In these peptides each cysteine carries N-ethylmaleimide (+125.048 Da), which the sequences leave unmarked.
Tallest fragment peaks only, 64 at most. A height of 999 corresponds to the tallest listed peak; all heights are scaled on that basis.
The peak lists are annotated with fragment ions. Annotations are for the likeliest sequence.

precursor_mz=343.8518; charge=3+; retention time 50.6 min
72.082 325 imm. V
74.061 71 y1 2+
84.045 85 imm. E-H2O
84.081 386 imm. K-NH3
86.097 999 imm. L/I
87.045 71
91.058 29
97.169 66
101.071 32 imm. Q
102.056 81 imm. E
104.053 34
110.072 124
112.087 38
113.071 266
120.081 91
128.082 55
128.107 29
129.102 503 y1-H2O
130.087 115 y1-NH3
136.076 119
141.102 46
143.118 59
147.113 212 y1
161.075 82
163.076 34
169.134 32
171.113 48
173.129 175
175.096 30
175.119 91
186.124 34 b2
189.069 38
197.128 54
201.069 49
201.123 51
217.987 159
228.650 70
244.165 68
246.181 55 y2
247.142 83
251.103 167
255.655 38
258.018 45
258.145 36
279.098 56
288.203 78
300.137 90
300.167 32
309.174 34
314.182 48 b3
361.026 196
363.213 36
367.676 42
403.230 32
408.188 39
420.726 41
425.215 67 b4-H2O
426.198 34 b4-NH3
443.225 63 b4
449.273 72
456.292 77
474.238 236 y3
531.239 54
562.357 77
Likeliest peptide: KGQEICVK [0.99]
Elemental formula: C44H76N12O14S | Theoretical neutral mass: 1028.5325 Da | Neutral mass: 1028.534 Da | Residues whose order the peaks leave open: K1-G2

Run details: In terms of species, the sample is from Drosophila melanogaster. Recorded for this sample: strain: S2R+; material: cells; genotype: control knockdown (lacZ dsRNA). The digesting enzyme was trypsin. Tandem mass spectra were obtained on Q Exactive Plus by means of HCD fragmentation.